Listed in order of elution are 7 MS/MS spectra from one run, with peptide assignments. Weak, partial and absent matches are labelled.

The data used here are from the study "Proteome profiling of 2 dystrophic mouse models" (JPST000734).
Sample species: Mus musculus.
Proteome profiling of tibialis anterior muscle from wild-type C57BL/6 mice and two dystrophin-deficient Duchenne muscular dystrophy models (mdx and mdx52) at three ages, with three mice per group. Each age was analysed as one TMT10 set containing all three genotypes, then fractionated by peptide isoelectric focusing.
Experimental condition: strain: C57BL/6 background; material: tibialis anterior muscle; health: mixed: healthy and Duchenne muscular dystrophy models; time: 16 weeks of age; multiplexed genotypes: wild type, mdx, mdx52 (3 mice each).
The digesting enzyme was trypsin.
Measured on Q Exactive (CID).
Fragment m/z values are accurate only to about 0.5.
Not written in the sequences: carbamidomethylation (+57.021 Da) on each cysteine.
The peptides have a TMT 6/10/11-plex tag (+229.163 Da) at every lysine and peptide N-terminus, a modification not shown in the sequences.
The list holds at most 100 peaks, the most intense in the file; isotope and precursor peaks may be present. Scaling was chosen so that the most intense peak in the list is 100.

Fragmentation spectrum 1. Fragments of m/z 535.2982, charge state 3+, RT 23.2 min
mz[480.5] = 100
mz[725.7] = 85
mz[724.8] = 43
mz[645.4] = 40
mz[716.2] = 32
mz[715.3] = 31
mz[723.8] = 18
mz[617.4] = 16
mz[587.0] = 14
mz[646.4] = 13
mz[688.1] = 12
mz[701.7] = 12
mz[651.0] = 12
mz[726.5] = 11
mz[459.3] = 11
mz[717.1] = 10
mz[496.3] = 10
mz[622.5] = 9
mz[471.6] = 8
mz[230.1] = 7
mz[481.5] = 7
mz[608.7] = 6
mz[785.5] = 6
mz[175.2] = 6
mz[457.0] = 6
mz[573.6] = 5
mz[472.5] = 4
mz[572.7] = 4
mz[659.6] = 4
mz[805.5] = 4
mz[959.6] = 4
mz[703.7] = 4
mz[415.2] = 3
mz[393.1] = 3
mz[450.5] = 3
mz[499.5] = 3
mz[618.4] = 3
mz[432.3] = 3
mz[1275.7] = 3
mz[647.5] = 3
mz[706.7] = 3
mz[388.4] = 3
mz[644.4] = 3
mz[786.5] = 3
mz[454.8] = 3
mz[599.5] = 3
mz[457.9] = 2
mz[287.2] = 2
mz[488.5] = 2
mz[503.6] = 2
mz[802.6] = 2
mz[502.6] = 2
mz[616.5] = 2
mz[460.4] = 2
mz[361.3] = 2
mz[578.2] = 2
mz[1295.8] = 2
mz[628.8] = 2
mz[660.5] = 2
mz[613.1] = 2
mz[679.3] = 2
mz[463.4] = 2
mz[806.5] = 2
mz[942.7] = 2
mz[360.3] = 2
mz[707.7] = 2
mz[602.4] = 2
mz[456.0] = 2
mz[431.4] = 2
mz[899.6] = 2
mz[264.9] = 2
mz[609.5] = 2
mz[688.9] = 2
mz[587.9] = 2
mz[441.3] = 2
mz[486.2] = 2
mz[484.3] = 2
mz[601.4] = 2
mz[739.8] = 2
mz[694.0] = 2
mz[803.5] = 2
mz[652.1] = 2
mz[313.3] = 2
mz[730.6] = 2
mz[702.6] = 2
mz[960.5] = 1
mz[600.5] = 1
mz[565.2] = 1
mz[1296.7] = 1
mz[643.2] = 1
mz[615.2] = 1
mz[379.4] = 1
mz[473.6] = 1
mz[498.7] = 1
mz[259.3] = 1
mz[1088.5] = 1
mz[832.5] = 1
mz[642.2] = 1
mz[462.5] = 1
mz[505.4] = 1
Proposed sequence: GTAGEP(ox)GKAGER (confidence 70%)
Fragment matches:
  175.2 y1
  361.3 y3
  388.4 b2
  432.3 y4
  459.3 b3
  460.4 b3+i
  480.5 y7(2+)
  573.6 y9(2+)
  587.0 b8(2+)
  617.4 a5
  622.5 b9(2+)
  645.4 b5
  646.4 b5+i
  651.0 b10(2+)
  659.6 y11(2+)
  715.3 b11(2+)
  959.6 y7
  960.5 y7+i

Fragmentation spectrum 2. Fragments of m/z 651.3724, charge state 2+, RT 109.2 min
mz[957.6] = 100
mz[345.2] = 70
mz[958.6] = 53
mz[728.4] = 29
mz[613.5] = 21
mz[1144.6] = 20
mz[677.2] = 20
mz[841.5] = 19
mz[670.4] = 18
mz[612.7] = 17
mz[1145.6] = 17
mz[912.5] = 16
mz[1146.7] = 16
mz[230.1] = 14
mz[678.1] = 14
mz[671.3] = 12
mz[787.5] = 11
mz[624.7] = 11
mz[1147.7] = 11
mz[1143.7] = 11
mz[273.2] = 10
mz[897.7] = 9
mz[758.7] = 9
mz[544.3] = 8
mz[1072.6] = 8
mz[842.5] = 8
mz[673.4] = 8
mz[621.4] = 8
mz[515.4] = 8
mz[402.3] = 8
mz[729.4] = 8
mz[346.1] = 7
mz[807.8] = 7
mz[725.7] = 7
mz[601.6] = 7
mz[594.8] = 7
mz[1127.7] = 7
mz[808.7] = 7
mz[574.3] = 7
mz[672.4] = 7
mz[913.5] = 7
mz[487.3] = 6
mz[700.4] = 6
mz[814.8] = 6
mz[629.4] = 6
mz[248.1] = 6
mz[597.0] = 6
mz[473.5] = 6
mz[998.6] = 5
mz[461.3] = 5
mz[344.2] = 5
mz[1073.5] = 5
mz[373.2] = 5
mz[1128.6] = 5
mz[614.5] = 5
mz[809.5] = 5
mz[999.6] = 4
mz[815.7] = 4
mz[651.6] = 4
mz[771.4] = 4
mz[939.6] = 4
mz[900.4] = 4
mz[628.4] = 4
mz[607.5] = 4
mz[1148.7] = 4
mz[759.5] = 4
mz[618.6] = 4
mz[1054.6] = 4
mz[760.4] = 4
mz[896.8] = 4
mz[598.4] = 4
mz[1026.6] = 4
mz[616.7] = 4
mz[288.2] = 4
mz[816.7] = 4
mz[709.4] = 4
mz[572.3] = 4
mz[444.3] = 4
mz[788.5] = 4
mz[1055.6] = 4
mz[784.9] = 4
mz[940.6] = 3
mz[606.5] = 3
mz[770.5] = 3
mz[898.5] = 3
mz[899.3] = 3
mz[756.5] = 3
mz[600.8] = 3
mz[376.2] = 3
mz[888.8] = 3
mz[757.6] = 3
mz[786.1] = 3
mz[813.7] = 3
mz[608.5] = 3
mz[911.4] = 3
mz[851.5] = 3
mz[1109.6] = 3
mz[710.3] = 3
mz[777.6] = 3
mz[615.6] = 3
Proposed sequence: N(deam)GINVIASQR (confidence 99%)
Formula: C52[13C]4H97N16[15N]O18
Fragment matches:
  345.2 b1
  373.2 y3-NH3
  402.3 b2
  461.3 y4
  487.3 a3
  515.4 b3
  574.3 y5
  629.4 b4
  673.4 y6
  728.4 b5
  729.4 b5+i
  787.5 y7
  788.5 y7+i
  841.5 b6
  842.5 b6+i
  912.5 b7
  913.5 b7+i
  939.6 y9-H2O
  957.6 y9
  958.6 y9+i
  999.6 b8
  1109.6 b9-H2O
  1127.7 b9
  1128.6 b9+i

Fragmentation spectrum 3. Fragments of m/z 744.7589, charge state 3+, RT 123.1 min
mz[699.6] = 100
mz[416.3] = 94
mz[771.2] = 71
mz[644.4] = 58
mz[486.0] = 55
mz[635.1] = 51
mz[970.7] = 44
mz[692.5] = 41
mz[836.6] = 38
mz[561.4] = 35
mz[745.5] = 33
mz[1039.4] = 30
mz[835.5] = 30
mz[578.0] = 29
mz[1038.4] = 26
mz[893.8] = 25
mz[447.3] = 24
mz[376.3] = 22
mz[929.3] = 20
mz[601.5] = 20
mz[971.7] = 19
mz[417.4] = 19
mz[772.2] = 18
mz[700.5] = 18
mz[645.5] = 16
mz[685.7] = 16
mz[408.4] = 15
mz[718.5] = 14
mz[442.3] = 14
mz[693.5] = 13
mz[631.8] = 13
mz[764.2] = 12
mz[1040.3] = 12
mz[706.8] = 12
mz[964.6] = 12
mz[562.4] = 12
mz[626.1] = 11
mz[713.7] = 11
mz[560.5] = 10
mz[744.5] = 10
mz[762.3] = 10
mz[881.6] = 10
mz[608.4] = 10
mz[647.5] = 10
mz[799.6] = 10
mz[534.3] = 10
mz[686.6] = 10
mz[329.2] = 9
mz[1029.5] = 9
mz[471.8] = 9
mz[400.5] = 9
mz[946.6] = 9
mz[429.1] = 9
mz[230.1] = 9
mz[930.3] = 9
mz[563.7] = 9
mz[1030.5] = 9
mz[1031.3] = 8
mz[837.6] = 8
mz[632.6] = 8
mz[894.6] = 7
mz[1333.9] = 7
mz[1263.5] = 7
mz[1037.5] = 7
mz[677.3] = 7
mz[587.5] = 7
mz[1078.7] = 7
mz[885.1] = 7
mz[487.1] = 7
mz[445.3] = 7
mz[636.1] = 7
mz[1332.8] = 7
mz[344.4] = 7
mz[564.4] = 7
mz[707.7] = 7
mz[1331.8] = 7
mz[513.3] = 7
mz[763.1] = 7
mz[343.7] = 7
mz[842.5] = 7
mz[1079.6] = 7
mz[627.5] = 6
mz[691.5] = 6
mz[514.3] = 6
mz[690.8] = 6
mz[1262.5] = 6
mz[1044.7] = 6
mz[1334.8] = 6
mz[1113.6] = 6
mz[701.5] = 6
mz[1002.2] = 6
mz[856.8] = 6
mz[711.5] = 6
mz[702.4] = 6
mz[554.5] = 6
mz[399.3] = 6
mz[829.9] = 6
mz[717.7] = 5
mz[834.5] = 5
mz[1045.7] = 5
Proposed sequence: KVLGNPSNEE(me)MNAK (confidence 90%)
Formula: C88[13C]12H169N22[15N]3O29S
Fragment matches:
  376.3 y1
  400.5 b3(2+)
  429.1 b4(2+)
  447.3 y2
  486.0 b5(2+)
  561.4 y3
  562.4 y3+i
  578.0 b7(2+)
  587.5 b1
  626.1 b8-H2O(2+)
  631.8 y9(2+)
  635.1 b8(2+)
  692.5 y4
  693.5 y4+i
  699.6 b9(2+)
  771.2 b10(2+)
  799.6 b3
  835.5 y5
  836.6 b11(2+)
  856.8 b4
  893.8 b12(2+)
  929.3 b13(2+)
  946.6 y6-H2O
  964.6 y6
  970.7 b5
  971.7 b5+i
  1078.7 y7

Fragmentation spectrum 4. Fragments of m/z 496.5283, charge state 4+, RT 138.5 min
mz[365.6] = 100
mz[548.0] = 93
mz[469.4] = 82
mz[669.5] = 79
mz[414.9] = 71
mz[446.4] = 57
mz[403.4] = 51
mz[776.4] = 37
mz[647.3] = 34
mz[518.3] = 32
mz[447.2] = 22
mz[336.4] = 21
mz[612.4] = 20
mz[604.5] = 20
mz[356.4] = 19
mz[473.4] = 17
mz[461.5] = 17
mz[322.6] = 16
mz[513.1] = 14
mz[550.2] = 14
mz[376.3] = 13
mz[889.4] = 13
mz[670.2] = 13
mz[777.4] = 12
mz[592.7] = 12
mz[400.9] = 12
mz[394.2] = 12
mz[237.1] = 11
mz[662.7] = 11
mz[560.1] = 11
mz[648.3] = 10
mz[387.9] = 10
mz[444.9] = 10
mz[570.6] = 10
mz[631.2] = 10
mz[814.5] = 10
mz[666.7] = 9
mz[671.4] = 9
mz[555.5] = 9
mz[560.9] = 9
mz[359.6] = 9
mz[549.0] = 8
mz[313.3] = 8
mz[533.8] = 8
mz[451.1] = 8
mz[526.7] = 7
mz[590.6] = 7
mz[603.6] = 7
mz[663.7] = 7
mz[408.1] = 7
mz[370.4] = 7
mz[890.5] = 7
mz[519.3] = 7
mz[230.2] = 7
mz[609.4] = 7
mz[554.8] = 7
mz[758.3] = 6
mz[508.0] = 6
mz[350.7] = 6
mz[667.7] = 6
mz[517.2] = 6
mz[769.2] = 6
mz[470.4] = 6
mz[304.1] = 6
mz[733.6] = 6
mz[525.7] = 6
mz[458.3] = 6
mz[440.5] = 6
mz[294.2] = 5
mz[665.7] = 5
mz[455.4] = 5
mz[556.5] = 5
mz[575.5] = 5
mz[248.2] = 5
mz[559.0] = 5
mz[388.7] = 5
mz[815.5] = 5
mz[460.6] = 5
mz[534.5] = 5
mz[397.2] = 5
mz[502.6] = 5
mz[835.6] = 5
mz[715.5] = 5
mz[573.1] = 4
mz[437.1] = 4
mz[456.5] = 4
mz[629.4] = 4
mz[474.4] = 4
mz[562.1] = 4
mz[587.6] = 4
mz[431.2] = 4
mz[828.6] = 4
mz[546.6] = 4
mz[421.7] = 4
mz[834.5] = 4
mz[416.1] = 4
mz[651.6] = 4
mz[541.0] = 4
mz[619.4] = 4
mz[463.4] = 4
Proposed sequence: KIQHELEEAE(me)ER (confidence 60%) / KIQHELEEAEE(me)R (confidence 15%) / KLQHELEEAEE(me)R (confidence 15%)
Fragment matches for the leading candidate:
  304.1 y2
  403.4 b6(3+)
  414.9 b3(2+)
  446.4 b7(3+)
  518.3 y4
  519.3 y4+i
  548.0 b5(2+)
  604.5 b6(2+)
  647.3 y5
  648.3 y5+i
  776.4 y6
  777.4 y6+i
  828.6 b3
  889.4 y7
  890.5 y7+i

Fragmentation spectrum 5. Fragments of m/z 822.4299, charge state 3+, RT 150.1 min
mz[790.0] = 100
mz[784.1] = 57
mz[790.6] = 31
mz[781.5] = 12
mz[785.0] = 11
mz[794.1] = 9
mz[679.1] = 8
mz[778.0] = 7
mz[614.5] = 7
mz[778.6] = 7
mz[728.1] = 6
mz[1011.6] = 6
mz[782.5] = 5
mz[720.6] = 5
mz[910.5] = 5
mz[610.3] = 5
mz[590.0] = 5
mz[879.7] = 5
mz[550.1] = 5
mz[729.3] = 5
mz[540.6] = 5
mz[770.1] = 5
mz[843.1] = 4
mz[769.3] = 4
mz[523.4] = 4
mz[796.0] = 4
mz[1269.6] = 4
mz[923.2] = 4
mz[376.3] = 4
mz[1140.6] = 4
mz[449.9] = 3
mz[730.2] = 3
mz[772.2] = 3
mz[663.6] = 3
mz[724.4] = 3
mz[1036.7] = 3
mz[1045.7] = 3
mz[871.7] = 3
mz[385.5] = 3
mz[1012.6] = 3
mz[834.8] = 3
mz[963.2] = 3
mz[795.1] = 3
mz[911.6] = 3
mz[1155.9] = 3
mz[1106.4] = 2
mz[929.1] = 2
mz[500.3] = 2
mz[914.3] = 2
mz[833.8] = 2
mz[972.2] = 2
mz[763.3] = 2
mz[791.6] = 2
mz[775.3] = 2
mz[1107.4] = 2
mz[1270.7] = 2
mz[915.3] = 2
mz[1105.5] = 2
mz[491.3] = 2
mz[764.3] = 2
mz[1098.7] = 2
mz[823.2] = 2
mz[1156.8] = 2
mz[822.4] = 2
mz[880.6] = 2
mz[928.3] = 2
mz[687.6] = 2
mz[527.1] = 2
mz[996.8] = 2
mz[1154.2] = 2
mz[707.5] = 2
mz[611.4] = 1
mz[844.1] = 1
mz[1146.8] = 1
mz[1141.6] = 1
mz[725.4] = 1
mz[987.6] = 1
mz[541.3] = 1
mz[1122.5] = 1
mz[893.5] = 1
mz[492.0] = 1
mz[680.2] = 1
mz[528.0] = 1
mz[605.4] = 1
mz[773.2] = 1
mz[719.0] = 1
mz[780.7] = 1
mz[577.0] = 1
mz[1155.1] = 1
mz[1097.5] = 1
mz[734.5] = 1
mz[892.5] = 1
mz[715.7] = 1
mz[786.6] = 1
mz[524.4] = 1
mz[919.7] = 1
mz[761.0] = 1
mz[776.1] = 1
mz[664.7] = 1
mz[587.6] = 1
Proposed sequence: KLS(ph)ETVEETEGNSFK (confidence 90%) / KLSET(ph)VEETEGNSFK (confidence 10%)
Formula: C96[13C]12H177N21[15N]3O38P
Fragment matches for the leading candidate:
  376.3 y1
  385.5 b3-H3PO4(2+)
  449.9 b4-H3PO4(2+)
  500.3 b5-H3PO4(2+)
  523.4 y2
  524.4 y2+i
  550.1 b6-H3PO4(2+)
  610.3 y3
  611.4 y3+i
  614.5 b7-H3PO4(2+)
  663.6 b7(2+)
  679.1 b8-H3PO4(2+)
  724.4 y4
  725.4 y4+i
  728.1 b8(2+)
  778.6 b9(2+)
  781.5 y5
  782.5 y5+i
  790.0 precursor-H3PO4(3+)
  794.1 b10-H3PO4(2+)
  843.1 b10(2+)
  879.7 b12-H3PO4(2+)
  910.5 y6
  911.6 y6+i
  923.2 b13-H3PO4(2+)
  972.2 b13(2+)
  1011.6 y7
  1012.6 y7+i
  1045.7 b14(2+)
  1140.6 y8
  1141.6 y8+i
  1269.6 y9
  1270.7 y9+i

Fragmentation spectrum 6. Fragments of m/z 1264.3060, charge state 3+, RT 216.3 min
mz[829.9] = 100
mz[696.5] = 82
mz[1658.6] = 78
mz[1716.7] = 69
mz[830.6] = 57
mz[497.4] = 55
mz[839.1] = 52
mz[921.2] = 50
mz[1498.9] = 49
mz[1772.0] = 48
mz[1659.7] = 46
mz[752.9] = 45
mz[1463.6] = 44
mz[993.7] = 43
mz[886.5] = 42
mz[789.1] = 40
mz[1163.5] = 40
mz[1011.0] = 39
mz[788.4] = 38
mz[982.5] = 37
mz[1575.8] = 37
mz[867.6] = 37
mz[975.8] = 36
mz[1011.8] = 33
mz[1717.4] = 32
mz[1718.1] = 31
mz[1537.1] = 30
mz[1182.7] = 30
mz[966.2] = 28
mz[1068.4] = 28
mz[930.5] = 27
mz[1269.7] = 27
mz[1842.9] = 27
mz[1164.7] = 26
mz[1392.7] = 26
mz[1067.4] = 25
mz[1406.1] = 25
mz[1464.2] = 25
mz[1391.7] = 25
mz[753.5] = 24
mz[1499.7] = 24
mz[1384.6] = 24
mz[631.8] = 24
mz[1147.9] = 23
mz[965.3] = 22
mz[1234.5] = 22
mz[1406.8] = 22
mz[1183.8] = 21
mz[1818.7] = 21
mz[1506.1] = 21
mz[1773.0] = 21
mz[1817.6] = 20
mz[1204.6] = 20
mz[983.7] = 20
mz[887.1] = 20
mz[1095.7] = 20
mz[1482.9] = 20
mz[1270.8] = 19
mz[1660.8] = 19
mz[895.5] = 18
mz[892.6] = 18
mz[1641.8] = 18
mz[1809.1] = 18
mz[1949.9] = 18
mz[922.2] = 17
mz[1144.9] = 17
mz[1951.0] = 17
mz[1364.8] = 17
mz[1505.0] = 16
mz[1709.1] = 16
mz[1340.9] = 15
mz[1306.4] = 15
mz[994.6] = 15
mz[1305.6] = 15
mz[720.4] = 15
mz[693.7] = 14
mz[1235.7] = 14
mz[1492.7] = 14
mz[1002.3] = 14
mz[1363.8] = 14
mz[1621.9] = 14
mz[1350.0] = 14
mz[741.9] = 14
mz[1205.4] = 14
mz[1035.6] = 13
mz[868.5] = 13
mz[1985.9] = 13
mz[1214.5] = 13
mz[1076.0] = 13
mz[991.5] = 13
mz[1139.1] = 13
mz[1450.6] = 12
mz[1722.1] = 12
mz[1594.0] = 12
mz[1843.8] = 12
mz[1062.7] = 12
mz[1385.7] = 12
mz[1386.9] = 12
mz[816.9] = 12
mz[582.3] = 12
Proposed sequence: EPPVEFTKPLEDQTVEEEATAVLECEVSR via the M+1 peak (confidence 80%) / EPPVEFTKPLEDQ(deam)TVEEEATAVLECEVSR (confidence 10%)
Fragment matches for the leading candidate:
  582.3 y10(2+)
  892.6 y7
  921.2 b12(2+) or y22(3+)
  975.8 y17(2+)
  991.5 y8
  1035.6 b14(2+)
  1062.7 y9
  1144.9 y28(3+) or y20-H2O(2+)
  1163.5 y10
  1164.7 y10+i
  1214.5 b17(2+)
  1234.5 y11
  1235.7 y11+i
  1269.7 b18-H2O(2+)
  1363.8 y12
  1364.8 b20(2+)
  1492.7 y13
  1621.9 y14
  1641.8 b25-H2O(2+)
  1716.7 y28(2+)
  1949.9 y17

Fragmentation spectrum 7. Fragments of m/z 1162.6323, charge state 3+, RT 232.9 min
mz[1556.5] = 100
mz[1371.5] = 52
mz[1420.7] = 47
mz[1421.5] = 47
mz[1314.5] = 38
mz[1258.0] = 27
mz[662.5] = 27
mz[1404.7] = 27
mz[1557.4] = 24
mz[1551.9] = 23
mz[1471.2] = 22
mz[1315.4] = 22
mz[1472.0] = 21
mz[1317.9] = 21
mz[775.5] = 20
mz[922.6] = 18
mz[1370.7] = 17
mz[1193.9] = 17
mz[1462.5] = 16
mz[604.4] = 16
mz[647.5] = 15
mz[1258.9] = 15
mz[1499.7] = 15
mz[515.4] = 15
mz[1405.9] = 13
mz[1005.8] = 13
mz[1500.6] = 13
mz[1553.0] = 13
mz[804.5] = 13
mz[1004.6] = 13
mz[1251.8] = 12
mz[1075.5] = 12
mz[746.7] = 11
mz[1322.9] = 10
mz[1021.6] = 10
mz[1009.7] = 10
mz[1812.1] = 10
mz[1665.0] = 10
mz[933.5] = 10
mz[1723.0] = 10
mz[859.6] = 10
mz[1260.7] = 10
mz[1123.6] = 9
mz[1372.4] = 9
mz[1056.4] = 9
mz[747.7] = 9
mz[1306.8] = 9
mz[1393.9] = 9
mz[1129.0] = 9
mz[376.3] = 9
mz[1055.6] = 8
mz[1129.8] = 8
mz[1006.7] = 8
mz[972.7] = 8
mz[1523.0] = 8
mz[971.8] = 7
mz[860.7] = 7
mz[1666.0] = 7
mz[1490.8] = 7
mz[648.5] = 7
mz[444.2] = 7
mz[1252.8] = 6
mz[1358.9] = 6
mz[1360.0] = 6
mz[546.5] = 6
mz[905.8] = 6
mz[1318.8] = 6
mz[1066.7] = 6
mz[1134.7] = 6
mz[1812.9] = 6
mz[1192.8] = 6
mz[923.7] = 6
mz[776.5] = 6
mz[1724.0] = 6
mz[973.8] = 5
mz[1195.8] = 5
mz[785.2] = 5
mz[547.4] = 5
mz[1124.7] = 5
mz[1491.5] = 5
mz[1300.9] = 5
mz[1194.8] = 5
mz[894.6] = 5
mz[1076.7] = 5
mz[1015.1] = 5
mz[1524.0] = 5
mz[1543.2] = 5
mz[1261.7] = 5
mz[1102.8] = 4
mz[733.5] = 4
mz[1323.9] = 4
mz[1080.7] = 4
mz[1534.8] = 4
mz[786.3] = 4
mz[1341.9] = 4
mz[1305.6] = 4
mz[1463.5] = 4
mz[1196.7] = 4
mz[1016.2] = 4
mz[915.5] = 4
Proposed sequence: Q(deam)FAPIHAEAPEFIEMSVEQEILVTGIK (confidence 40%)
Fragment matches:
  376.3 y1
  546.5 y3
  647.5 y4
  648.5 y4+i
  746.7 y5
  859.6 y6
  971.8 b15(2+)
  972.7 y7
  973.8 y7+i
  1015.1 b16(2+)
  1055.6 b17-H2O(2+)
  1129.0 b18(2+)
  1195.8 b9
  1196.7 b9+i
  1258.0 b20(2+)
  1314.5 b21(2+)
  1358.9 y10
  1360.0 y10+i
  1370.7 b22(2+)
  1404.7 b11-NH3
  1405.9 b11-NH3+i
  1420.7 b23(2+)
  1471.2 b24(2+)
  1499.7 b25(2+)